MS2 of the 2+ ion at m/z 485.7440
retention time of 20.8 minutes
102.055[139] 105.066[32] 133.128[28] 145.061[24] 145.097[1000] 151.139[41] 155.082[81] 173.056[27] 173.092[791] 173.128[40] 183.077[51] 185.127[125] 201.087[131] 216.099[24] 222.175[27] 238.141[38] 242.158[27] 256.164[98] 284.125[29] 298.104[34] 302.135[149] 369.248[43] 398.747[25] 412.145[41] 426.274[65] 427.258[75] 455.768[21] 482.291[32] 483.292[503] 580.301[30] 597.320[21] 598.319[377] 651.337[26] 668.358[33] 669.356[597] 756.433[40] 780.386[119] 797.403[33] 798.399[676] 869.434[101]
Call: TAEADGGLAR(+10)
Match confidence: near certain
Close rivals: nothing close
PTMs: a heavy SILAC label on R10; Molecular formula: C32[13C]6H65N9[15N]4O16; Calculated monoisotopic mass: 969.4755 Da; Error: -2.1 ppm; Share of listed intensity explained: 88%; Bonds covered: 9 of 9; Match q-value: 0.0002; Source protein: Nitric oxide-associated protein 1 (NOA1, Q8NC60); Protein positions: 167-176; Species: Homo sapiens
Peak labels:
102.055[139] [imm(E)] 105.066[32] [unknown] 133.128[28] [unknown] 145.061[24] [int DG-CO] 145.097[1000] [a2] 151.139[41] [unknown] 155.082[81] [b2-H2O] 173.056[27] [int DG] 173.092[791] [b2] 173.128[40] [unknown] 183.077[51] [int AE-H2O] 185.127[125] [y1] 201.087[131] [int AE] 216.099[24] [unknown] 222.175[27] [unknown] 238.141[38] [unknown] 242.158[27] [unknown] 256.164[98] [y2] 284.125[29] [b3-H2O] 298.104[34] [unknown] 302.135[149] [b3] 369.248[43] [y3] 398.747[25] [unknown] 412.145[41] [unknown] 426.274[65] [y4] 427.258[75] [unknown] 455.768[21] [unknown] 482.291[32] [unknown] 483.292[503] [y5] 580.301[30] [unknown] 597.320[21] [unknown] 598.319[377] [y6] 651.337[26] [unknown] 668.358[33] [unknown] 669.356[597] [y7] 756.433[40] [unknown] 780.386[119] [y8-H2O] 797.403[33] [unknown] 798.399[676] [y8] 869.434[101] [y9]

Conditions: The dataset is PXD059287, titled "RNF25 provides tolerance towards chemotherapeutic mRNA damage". The sample was sourced from Homo sapiens. Recorded for this sample: strain: HAP1; material: cells; dose: 5 µM; time: 4 hours; extract: diGly (ubiquitin remnant) peptide enrichment. Proteins were cut into peptides with trypsin. Acquired on Q Exactive Plus with HCD.